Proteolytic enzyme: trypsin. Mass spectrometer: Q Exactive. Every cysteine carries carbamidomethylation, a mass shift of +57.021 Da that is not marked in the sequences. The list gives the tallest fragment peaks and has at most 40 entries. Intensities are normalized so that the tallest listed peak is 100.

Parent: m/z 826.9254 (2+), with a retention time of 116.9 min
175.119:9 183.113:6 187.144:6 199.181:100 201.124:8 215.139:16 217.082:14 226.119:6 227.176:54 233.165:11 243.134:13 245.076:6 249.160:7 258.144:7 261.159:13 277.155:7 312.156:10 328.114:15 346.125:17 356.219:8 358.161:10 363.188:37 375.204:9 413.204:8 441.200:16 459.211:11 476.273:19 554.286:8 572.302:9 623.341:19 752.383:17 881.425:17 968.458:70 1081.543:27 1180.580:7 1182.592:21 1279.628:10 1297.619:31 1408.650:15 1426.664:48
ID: LLEDTLSEEFLSEK (prob. 0.99)
Molecular formula: C73H117N15O28
Share of listed intensity explained: 87%
Backbone bonds with an ion: 10 of 13
Labelled peaks: internal LS-H2O (183.113) | internal TL-CO (187.144) | a2 (199.181) | internal LS (201.124) | internal TL (215.139) | internal DT (217.082) | b2 (227.176) | internal FL-CO (233.165) | internal LE (243.134) | internal ED (245.076) | y2-H2O (258.144) | internal FL (261.159) | internal EDT-H2O (328.114) | internal EDT (346.125) | b3 (356.219) | internal LED (358.161) | y3 (363.188) | internal LEDT (459.211) | y4 (476.273) | b5-H2O (554.286) | y5 (623.341) | y6 (752.383) | y7 (881.425) | y8 (968.458) | y9 (1081.543) | y10 (1182.592) | y11 (1297.619) | y12-H2O (1408.650) | y12 (1426.664)